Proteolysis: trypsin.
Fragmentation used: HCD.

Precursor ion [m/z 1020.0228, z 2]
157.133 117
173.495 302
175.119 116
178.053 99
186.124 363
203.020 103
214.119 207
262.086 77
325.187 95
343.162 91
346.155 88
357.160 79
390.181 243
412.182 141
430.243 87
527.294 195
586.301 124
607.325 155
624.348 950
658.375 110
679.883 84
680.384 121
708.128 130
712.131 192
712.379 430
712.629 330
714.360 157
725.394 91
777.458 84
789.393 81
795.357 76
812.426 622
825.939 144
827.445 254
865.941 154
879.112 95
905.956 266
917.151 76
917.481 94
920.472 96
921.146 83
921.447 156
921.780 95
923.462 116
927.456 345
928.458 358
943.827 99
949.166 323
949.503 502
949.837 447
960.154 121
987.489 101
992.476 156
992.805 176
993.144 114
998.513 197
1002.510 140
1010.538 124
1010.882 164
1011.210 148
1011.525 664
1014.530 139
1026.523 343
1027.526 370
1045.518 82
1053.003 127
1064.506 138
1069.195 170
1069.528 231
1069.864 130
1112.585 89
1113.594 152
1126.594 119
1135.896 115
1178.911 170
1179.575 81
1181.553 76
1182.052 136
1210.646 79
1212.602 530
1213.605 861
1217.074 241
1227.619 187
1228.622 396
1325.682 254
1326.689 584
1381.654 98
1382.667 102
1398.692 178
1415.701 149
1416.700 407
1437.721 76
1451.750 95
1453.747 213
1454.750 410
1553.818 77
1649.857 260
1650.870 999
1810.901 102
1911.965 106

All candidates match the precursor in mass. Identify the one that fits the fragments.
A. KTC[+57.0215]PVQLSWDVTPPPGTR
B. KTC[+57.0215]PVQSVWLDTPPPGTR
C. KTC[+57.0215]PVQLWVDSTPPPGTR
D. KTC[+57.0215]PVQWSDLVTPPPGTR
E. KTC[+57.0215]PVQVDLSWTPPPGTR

Candidate C, KTC[+57.0215]PVQLWVDSTPPPGTR. Matched fragment ions of the b and y series: 14 for A, 12 for B, 19 for C, 13 for D and 14 for E.

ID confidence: secure, 99%
Ion assignments: 175.119: y1 | 325.187: int. PVQ | 357.160: int. C[+57.0215]PV | 390.181: b3 | 430.243: y4 | 527.294: y5 | 586.301: b5 | 607.325: y6-NH3 | 624.348: y6 | 714.360: b6 | 725.394: y7 | 812.426: y8 | 827.445: b7 | 927.456: y9 | 928.458: y9 iso1 | 1026.523: y10 | 1027.526: y10 iso1 | 1112.585: b9 | 1212.602: y11 | 1227.619: b10 | 1325.682: y12 | 1415.701: b12 | 1453.747: y13 | 1649.857: y15